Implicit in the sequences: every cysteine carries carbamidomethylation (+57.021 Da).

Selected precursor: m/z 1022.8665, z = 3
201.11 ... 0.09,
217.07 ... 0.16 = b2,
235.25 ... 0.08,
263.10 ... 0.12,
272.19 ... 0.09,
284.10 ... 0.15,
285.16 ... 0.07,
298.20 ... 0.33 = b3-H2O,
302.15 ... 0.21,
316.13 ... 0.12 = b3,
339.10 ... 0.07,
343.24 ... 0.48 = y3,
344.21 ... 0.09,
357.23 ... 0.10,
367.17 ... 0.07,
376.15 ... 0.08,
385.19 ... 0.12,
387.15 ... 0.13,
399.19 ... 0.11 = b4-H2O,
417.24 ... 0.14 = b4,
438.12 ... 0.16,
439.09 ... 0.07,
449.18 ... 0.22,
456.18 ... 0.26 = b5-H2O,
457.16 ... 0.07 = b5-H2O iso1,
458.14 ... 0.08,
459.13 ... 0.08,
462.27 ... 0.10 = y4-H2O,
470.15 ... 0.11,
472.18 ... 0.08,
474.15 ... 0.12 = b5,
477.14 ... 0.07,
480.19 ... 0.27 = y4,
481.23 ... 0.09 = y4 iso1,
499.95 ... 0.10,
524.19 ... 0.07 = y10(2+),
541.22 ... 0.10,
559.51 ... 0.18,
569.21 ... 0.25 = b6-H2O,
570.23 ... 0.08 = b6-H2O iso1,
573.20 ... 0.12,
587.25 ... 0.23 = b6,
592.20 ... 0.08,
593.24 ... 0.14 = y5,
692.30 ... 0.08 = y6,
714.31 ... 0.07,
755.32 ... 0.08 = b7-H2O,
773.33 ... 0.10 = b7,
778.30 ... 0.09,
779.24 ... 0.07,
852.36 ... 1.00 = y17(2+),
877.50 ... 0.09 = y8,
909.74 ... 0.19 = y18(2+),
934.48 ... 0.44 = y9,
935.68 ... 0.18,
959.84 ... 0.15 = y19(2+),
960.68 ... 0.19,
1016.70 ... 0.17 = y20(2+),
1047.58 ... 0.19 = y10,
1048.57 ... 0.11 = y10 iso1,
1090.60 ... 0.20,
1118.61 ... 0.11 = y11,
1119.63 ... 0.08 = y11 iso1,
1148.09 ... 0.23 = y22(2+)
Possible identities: {"DTVTGLWDFITDPGETLSALGNAVIHPVK": "possible, 50%", "DTVTGIWDFITDPGETLSALGNAVIHPVK": "possible, 50%"}
These differ only by I and L, which have the same mass.
Observed mass: 3065.578 Da

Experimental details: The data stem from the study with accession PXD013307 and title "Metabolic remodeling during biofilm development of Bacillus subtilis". This sample is of Bacillus subtilis subsp. subtilis NCIB 3610 = ATCC 6051 = DSM 10 origin. Time-resolved study of metabolic remodeling during pellicle biofilm development in Bacillus subtilis, combining metabolomics, transcriptomics and proteomics. Biofilm cells were sampled at time points from 8 to 32 hours of growth; these runs are proteomic analyses of late biofilm time points. Conditions of this sample: strain: NCIB 3610; material: pellicle biofilm cells; time: 32 h. Peptides were generated by digestion with trypsin. Peptide fragmentation: HCD. The fragment scans are low resolution (about ±0.5 m/z).